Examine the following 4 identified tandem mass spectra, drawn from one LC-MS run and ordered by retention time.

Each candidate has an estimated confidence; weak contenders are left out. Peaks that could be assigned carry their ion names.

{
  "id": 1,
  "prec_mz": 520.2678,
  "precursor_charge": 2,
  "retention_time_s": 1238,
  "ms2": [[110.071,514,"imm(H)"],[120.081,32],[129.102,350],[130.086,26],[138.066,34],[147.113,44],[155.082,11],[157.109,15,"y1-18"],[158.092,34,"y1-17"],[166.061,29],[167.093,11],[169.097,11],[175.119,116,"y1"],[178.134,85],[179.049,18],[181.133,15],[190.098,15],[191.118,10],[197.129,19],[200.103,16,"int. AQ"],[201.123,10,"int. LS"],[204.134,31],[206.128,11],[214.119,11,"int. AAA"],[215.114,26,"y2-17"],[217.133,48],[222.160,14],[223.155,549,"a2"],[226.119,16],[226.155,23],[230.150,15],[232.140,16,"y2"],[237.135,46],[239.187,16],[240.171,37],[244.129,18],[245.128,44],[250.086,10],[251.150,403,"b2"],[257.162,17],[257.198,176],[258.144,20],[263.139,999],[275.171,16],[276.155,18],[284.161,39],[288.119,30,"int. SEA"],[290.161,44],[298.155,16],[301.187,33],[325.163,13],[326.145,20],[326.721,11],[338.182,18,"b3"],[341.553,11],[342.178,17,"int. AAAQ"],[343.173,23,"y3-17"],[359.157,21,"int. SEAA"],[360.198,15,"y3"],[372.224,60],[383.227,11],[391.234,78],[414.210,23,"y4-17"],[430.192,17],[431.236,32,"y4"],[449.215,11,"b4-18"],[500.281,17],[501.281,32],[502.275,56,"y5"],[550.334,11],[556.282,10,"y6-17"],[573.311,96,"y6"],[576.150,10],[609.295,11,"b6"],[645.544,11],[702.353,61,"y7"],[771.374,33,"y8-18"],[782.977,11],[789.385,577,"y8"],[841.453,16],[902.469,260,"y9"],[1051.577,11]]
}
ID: HLSEAAAQGR, 99%
Mods: none | Formula: C42H70N16O15 | Calculated mass: 1038.5207 Da | Backbone bonds with an ion: 9 of 9 | Source protein: Glutaminase liver isoform, mitochondrial (GLS2, Q9UI32) | Protein's organism: Homo sapiens | Measured neutral mass: 1038.521 Da

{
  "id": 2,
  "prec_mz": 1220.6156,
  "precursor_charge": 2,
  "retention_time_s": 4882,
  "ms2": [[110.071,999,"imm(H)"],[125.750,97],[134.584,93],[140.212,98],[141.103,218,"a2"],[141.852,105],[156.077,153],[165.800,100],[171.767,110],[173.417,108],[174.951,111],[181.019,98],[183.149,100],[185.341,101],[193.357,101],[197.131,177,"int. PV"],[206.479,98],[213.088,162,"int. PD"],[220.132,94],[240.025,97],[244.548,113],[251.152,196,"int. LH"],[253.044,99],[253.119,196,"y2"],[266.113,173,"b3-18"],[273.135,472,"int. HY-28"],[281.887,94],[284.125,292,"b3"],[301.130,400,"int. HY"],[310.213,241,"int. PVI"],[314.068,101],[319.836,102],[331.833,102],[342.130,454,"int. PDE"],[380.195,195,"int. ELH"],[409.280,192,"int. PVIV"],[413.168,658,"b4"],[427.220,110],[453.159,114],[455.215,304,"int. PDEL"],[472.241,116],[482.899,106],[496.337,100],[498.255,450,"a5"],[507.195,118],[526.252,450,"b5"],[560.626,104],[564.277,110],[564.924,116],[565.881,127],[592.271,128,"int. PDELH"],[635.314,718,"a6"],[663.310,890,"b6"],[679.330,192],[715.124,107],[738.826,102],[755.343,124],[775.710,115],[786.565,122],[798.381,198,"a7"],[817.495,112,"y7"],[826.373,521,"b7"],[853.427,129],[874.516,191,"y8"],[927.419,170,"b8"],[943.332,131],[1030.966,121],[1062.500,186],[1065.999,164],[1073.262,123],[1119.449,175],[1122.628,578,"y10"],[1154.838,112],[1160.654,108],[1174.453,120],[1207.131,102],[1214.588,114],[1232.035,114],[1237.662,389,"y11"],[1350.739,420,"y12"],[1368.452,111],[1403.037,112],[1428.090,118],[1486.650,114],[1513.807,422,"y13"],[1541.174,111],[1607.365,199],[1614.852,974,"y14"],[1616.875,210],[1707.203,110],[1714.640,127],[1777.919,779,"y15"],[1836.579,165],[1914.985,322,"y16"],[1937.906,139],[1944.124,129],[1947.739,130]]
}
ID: APDELHYTYLDTFGRPVIVAY, 99%
Mods: none | Formula: C115H166N26O33 | Calculated mass: 2439.2111 Da | Backbone bonds with an ion: 12 of 20 | Source protein: Dolichyl-diphosphooligosaccharide--protein glycosyltransferase subunit 1 (RPN1, P04843) | Protein's organism: Homo sapiens | Measured neutral mass: 2439.217 Da

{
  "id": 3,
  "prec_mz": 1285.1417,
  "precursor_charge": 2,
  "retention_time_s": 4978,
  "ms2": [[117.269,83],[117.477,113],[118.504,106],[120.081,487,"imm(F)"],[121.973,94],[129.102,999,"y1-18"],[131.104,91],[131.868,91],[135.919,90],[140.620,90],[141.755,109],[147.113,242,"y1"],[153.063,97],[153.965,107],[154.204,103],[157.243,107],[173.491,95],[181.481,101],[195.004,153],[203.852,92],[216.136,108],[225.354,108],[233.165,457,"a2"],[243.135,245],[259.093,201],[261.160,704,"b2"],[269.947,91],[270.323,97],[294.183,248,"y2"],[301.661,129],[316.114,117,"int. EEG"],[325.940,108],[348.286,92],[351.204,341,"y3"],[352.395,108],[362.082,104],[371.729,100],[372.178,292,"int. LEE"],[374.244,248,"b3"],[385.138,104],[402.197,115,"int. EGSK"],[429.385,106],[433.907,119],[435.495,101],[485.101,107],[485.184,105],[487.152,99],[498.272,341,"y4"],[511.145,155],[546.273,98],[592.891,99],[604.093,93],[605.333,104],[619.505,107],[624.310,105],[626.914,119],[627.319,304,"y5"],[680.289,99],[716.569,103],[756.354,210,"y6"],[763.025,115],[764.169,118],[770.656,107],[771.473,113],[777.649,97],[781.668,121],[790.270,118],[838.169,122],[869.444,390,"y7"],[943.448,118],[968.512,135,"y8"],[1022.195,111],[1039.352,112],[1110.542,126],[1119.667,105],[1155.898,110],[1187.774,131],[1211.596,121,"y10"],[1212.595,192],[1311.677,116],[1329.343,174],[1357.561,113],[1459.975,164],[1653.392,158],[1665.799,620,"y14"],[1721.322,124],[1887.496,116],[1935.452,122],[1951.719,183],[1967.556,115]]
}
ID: FLLEEGSKPEEVDQVLEEFGFK, 99%
Mods: none | Formula: C118H177N25O39 | Calculated mass: 2568.2636 Da | Backbone bonds with an ion: 12 of 21 | Source protein: Peroxisomal bifunctional enzyme (EHHADH, Q08426) | Protein's organism: Homo sapiens | Measured neutral mass: 2568.269 Da

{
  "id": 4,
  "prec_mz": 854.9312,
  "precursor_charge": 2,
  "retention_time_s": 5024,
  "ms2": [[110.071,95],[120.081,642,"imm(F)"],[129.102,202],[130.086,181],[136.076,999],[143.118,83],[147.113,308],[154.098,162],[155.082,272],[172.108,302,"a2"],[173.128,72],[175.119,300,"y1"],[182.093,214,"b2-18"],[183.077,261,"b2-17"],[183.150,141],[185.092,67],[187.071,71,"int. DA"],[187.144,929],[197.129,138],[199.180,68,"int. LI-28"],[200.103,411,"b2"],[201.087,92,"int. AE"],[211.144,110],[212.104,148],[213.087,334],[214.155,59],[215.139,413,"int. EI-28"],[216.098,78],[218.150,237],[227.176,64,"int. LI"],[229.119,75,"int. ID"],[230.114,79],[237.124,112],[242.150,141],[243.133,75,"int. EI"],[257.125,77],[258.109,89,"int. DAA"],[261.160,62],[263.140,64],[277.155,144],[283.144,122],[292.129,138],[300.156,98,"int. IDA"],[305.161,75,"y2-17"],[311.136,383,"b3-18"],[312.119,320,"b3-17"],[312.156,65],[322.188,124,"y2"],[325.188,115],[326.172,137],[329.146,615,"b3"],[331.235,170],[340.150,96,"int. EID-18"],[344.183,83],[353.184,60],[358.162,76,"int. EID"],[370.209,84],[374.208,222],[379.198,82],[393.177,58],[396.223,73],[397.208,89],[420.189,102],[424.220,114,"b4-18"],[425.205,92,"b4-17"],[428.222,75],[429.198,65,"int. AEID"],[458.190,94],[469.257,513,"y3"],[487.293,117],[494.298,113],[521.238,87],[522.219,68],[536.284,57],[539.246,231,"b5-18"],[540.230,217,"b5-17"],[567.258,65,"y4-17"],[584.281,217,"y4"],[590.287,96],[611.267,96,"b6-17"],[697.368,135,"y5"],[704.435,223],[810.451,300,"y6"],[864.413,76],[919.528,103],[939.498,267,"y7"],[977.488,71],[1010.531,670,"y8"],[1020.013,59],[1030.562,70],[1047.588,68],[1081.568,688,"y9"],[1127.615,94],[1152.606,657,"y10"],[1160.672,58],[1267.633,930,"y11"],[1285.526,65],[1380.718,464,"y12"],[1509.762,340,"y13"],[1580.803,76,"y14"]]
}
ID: QAEIDAAAELIDFFR, 99%
Mods: none | Formula: C77H117N19O25 | Calculated mass: 1707.8468 Da | Backbone bonds with an ion: 14 of 14 | Source protein: Delta-1-pyrroline-5-carboxylate dehydrogenase, mitochondrial (ALDH4A1, P30038) | Protein's organism: Homo sapiens | Measured neutral mass: 1707.848 Da

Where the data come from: The biological source of the sample is Homo sapiens. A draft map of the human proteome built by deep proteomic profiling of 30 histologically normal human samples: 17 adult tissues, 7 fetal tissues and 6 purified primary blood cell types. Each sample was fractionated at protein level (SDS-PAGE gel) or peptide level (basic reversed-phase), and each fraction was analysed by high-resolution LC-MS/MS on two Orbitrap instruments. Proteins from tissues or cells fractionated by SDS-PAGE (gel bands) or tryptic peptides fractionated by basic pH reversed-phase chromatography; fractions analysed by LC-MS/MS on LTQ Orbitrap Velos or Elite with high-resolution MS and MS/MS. Sample details: clinical group: histologically normal; time: adult; material: liver; extract: basic reversed-phase peptide fractionation; method: basic reversed-phase fractionation, LTQ Orbitrap Elite; fraction: 18. These are HCD spectra.